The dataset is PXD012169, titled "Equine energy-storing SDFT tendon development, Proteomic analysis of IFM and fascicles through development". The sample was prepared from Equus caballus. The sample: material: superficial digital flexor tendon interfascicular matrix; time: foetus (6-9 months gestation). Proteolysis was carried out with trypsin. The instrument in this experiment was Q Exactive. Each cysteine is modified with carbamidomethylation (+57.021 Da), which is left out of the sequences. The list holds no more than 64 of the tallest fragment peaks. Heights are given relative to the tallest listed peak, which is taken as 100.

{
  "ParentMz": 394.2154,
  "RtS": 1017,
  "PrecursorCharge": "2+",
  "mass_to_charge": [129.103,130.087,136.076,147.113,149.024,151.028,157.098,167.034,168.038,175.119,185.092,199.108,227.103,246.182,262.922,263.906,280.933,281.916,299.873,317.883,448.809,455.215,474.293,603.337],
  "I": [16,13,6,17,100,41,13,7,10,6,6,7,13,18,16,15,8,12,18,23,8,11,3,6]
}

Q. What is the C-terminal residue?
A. Lysine, K.

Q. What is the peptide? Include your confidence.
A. SPELDVK - probable

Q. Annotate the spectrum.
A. y2 246.182, y1 147.113, y1-18 129.103, a2 157.098, y1-17 130.087, b2 185.092, y5 603.337, y4 474.293

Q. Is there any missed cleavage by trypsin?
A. There are none.